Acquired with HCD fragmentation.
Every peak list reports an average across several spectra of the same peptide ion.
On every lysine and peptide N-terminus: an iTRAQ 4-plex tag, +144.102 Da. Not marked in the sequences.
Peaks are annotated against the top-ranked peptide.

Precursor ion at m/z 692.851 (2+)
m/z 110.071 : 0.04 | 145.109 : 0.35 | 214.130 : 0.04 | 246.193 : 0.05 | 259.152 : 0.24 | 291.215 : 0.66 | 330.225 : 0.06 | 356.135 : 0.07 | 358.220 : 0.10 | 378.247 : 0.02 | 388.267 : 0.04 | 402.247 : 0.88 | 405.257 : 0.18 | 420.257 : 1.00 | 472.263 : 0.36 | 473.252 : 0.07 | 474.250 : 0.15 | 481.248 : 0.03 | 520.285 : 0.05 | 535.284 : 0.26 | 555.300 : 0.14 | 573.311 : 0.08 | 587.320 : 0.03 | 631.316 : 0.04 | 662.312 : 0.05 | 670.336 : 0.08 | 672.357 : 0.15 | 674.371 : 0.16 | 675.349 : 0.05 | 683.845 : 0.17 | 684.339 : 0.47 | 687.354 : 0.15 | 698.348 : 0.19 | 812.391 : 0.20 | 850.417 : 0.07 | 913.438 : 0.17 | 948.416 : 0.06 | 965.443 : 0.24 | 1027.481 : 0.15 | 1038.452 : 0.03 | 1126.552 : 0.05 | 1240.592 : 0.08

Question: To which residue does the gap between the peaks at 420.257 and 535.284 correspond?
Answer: A residue mass of 115.027, that of aspartate (D), matches the observed gap of 115.027.

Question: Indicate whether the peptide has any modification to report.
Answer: No, none.

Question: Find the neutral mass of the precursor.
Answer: By the relation M = (m/z − 1.00728) × 2, M is 1383.687 Da.

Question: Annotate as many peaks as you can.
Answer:
145.109 cleaved tag
259.152 b1
291.215 y1
330.225 a2
358.220 b2
402.247 y2-H2O
420.257 y2
472.263 b3
535.284 y3
555.300 b4-H2O
573.311 b4
683.845 precursor-H2O++
684.339 precursor-NH3++
687.354 b5
698.348 y4
812.391 y5
850.417 b6
913.438 y6
948.416 b7-NH3
965.443 b7
1027.481 y7
1126.552 y8

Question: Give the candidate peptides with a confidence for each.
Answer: NVNTNYDEK [99%]